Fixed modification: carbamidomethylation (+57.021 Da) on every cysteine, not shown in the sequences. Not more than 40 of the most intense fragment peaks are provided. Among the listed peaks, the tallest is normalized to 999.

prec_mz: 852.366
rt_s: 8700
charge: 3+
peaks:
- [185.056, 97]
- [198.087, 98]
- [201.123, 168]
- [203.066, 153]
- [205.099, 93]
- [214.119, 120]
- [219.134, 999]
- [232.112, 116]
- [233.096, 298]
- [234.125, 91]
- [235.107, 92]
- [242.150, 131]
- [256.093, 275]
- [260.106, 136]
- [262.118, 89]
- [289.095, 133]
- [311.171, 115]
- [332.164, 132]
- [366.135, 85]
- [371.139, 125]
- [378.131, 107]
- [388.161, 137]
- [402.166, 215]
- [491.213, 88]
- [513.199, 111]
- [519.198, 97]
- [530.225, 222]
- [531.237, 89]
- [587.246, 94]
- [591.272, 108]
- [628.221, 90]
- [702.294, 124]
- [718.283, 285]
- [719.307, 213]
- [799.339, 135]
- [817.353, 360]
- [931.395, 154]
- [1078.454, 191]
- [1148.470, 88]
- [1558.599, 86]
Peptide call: DSAQQGMVNFSYDDFIQCVMTV [highly likely, 90%]
Calculated monoisotopic mass: 2554.0814 Da
Share of listed intensity explained: 85%
From protein: Sorcin (SRI, P05044)
Position in protein: 177-198
Neutral mass: 2554.076 Da
Order taken from the database: D1-S2, A3-Q4, S11-D14, F15-M20, T21-V22
Assignments: 185.056 is b2-H2O | 201.123 is y2-H2O | 203.066 is b2 | 205.099 is internal-MT-CO | 214.119 is internal-VN | 219.134 is y2 | 232.112 is internal-CV-CO | 233.096 is internal-MT | 234.125 is internal-NF-CO | 235.107 is internal-FS | 242.150 is internal-IQ | 256.093 is b3-H2O | 260.106 is internal-CV | 262.118 is internal-NF | 289.095 is internal-QC | 332.164 is y3-H2O | 378.131 is internal-DDF | 402.166 is b4 | 491.213 is internal-DDFI | 513.199 is b5-NH3 | 530.225 is b5 | 587.246 is b6 | 591.272 is y5-H2O | 718.283 is b7 | 719.307 is y6-H2O | 799.339 is b8-H2O | 817.353 is b8 | 931.395 is b9 | 1078.454 is b10 | 1148.470 is b11-NH3 | 1558.599 is b14

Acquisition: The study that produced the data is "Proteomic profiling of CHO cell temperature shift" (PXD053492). The sample is from Cricetulus griseus. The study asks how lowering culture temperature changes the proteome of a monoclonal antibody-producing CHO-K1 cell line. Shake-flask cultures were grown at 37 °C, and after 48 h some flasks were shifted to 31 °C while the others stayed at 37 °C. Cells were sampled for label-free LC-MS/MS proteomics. Sample details: strain: CHO-K1 (monoclonal antibody producing); material: cells; medium: SFM-II; treatment: 37 °C (no shift). Proteolysis was carried out with trypsin. Which instrument and fragmentation? Orbitrap Eclipse and HCD.